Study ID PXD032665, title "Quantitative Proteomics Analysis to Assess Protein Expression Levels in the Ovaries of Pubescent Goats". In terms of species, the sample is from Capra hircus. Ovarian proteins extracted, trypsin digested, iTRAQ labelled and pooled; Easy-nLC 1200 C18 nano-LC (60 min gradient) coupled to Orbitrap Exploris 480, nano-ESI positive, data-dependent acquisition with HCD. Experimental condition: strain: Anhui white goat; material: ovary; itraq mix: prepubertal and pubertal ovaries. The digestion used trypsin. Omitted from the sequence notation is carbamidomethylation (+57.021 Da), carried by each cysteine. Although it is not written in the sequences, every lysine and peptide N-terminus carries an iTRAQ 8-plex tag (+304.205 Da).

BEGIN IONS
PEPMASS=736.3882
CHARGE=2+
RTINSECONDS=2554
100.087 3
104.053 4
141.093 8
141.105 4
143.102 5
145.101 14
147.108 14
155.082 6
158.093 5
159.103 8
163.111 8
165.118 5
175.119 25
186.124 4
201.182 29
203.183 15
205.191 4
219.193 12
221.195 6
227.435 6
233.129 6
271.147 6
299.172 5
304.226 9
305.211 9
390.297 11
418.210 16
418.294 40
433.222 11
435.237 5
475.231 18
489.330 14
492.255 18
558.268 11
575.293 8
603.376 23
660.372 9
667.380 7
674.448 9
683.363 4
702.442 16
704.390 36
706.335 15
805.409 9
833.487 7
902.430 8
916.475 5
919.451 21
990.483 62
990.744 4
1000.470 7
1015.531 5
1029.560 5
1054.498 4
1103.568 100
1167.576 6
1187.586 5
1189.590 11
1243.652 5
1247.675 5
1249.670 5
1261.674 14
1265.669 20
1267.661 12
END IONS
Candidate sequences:
#1 LANVMM[+15.9949]GPYR, probable
#2 LANVM[+15.9949]MGPYR, unlikely
The doubt is over which residue is modified.
Mods: oxidation on M6
Chemical formula: C57[13C]7H106N17[15N]O17S2
Precursor mass error: -0.8 ppm
Share of listed intensity explained: 42%
Observed mass: 1470.762 Da
Residues whose order the peaks leave open: P8-Y9
Peak assignments, taking the likeliest candidate:
  104.053 immonium M
  158.093 y1-NH3
  175.119 y1
  305.211 cleaved tag
  390.297 a1
  418.210 y3-NH3
  418.294 b1
  435.237 y3
  475.231 y4-NH3
  489.330 b2
  492.255 y4
  575.293 y5-CH4SO
  603.376 b3
  674.448 a4
  702.442 b4
  704.390 p-CH4SO++
  706.335 y6-CH4SO
  833.487 b5
  990.483 y9-CH4SO
  1054.498 y9